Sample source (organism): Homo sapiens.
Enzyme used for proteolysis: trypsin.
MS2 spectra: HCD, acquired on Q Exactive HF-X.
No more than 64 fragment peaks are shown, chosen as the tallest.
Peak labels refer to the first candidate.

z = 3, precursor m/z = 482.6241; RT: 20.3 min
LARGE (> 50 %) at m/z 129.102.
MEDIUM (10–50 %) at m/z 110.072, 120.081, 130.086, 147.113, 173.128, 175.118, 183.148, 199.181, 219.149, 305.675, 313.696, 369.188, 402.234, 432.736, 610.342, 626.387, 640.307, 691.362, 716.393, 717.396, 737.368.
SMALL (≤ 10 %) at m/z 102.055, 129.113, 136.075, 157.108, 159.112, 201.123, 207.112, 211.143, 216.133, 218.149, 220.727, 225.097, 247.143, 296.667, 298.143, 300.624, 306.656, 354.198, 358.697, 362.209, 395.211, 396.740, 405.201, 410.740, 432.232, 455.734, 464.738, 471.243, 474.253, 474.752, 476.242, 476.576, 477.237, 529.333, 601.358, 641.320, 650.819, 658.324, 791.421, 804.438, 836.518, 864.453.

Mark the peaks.
110.072	imm. H
129.102	y1-H2O
129.113	a1
130.086	y1-NH3
147.113	y1
201.123	y2-NH3
218.149	y2
296.667	b5-H2O 2+
305.675	b5 2+
313.696	y6 2+
354.198	b6 2+
395.211	b3
402.234	b7-NH3 2+
410.740	b7 2+
529.333	y5
610.342	b5
626.387	y6
836.518	y8

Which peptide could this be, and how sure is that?
- RTHSKPLPPLTAK (near certain, 99%)

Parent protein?
Inner nuclear membrane protein Man1 (LEMD3, Q9Y2U8), residues 288 to 300.

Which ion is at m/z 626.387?
mz=626.387; ion=y6; description=the last 6 residues (PPLTAK), charge 1+

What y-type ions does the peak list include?
y1, y2, y5, y6 and y8.

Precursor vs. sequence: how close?
-0.7 ppm, based on a calculated m/z of 482.6244.